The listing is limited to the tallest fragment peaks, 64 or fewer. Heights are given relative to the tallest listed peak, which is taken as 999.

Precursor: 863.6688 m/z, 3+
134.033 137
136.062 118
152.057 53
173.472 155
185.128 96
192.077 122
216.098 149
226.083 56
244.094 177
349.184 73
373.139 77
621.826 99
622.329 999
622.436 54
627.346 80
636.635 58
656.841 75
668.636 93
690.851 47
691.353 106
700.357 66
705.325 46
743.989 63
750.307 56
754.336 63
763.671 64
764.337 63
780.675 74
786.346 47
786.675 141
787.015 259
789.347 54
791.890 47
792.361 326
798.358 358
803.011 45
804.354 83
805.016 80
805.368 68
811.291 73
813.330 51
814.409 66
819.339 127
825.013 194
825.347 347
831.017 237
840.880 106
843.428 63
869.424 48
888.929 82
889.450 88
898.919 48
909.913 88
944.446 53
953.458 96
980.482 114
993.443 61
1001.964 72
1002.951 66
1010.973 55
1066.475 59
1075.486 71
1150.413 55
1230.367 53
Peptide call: not identified
Measured neutral mass: 2587.985 Da

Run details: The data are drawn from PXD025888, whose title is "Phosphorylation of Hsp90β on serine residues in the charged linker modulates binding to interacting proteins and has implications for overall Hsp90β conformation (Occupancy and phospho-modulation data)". The sample was sourced from Homo sapiens. Acquisition instrument: Orbitrap Fusion.